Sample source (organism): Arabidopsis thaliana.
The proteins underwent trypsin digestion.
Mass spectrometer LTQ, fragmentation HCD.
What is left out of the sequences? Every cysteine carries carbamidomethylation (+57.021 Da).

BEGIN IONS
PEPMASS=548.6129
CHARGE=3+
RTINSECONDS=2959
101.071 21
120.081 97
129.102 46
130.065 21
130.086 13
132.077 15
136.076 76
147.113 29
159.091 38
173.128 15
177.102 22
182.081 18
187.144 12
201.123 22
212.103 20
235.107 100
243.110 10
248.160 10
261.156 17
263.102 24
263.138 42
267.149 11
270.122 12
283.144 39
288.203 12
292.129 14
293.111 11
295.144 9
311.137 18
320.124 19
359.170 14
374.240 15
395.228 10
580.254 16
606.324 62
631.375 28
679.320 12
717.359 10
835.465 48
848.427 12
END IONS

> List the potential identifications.
YFWTVVNQPNFTK
Certainty: 99%

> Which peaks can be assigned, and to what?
{"y1": 147.113, "y2": 248.160, "y3": 395.228, "y5": 606.324, "y7": 848.427, "b2": 311.137, "y1-H2O": 129.102, "y1-NH3": 130.086, "y6-NH3": 717.359, "b4-H2O": 580.254, "b5-H2O": 679.320, "a2": 283.144, "TV-CO internal": 173.128, "TV internal": 201.123, "PN internal": 212.103, "NQ internal": 243.110, "PNF internal": 359.170, "immonium Q": 101.071, "immonium F": 120.081, "immonium Y": 136.076, "immonium W": 159.091}
Probably co-isolated: DFGFSGILGGK (2+), giving y3 261.156, b2 263.102, b3 320.124, y4 374.240, y7 631.375, y9 835.465